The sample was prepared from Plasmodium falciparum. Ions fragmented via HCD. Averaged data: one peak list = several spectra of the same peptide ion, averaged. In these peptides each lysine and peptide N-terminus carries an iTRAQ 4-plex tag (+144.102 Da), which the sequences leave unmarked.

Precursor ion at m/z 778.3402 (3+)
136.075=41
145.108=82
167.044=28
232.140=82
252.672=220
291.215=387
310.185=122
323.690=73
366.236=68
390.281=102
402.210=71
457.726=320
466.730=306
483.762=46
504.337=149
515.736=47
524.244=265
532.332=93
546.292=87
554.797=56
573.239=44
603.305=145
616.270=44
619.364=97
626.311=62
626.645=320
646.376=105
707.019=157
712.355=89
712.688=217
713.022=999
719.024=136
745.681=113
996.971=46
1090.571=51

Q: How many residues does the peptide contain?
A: Length: 15 residues.

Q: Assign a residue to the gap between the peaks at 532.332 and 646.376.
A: gap=114.044; residue=asparagine (N); residue mass=114.043

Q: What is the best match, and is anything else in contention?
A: DKNLFS[+79.9663]DDES[+79.9663]DDGRK 0.99

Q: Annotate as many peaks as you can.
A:
whole tag: 145.11
a(1): 232.14
y(3)²⁺: 252.67
y(1): 291.22
y(4)²⁺: 310.19
b(3)²⁺: 323.69
y(6)-H3PO4²⁺: 402.21
y(7)-H3PO4²⁺: 466.73
y(3): 504.34
y(8)-H3PO4²⁺: 524.24
b(2): 532.33
b(8)-H3PO4²⁺: 603.31
y(4): 619.36
b(3): 646.38
precursor-H3PO4³⁺: 745.68
b(7)-H3PO4: 1090.57